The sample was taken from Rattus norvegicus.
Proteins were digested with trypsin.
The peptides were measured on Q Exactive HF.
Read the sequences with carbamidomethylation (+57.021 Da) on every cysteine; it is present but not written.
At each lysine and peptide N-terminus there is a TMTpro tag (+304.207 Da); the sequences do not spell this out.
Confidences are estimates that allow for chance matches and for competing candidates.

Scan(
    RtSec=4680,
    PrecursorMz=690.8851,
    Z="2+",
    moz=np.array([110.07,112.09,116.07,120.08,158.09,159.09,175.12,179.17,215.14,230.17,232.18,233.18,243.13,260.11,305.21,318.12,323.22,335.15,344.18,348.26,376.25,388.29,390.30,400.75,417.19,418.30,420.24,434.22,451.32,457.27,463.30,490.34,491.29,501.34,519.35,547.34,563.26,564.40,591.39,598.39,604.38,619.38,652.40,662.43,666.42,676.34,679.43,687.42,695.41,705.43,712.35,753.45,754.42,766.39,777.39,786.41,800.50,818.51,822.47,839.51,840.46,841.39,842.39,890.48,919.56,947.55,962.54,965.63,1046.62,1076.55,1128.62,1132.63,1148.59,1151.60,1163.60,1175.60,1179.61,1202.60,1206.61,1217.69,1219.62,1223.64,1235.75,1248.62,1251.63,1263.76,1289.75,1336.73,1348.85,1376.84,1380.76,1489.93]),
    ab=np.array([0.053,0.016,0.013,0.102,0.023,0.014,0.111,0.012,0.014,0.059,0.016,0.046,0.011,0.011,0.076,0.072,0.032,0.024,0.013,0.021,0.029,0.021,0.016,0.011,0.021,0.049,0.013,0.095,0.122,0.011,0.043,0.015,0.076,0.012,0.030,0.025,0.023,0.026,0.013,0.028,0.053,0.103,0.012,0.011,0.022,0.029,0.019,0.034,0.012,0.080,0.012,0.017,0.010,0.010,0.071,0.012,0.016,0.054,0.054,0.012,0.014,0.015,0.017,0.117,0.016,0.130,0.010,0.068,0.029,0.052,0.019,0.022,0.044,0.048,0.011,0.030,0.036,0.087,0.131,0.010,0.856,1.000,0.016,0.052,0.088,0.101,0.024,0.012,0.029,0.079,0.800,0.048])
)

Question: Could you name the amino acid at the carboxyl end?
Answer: Arginine, R.

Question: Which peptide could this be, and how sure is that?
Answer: WLTLEVCR
Confidence in the match: confident
Other contenders: none

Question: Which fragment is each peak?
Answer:
1380.76 prec
947.55 b5
890.48 y7
175.12 y1
434.22 y3
705.43 b3
305.21 whole tag
491.29 b1
318.12 y2-NH3
777.39 y6
818.51 b4
604.38 b2
463.30 a1
687.42 b3-H2O
1046.62 b6
676.34 y5
335.15 y2
563.26 y4
158.09 y1-NH3
417.19 y3-NH3
919.56 a5
800.50 b4-H2O
112.09 immonium R-NH3
159.09 immonium W